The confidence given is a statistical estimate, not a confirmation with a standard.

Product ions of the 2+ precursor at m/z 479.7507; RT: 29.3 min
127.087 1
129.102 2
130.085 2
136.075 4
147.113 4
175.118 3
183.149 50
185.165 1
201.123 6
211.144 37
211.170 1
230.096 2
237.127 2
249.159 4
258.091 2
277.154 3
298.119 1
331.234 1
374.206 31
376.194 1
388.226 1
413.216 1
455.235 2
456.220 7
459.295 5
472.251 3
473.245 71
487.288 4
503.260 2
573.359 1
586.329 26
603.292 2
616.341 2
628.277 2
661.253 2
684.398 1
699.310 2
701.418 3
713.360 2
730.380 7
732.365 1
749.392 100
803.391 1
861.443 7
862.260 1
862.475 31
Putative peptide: PC[Carbamidomethyl]QLEALK
Estimated confidence: 90%
Other candidates: n/a
Molecular formula: C41H71N11O13S
Calculated mass: 957.4954 Da
Error: -8.9 ppm
Protein's organism: Homo sapiens
Marked peaks: 129.102: y1-H2O, 130.085: y1-NH3, 147.113: y1, 230.096: a2, 258.091: b2, 331.234: y3, 573.359: y5, 628.277: b5, 684.398: y6-NH3, 699.310: b6, 701.418: y6, 861.443: y7

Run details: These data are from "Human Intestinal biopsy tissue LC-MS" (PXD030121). The biological source of the sample is Homo sapiens. Conditions of this sample: material: colon biopsy tissue; clinical group: severe ulcerative colitis; treatment: none (no infliximab history). Enzyme: trypsin. Peptides were fragmented with HCD and the spectra were recorded on Orbitrap Exploris 480.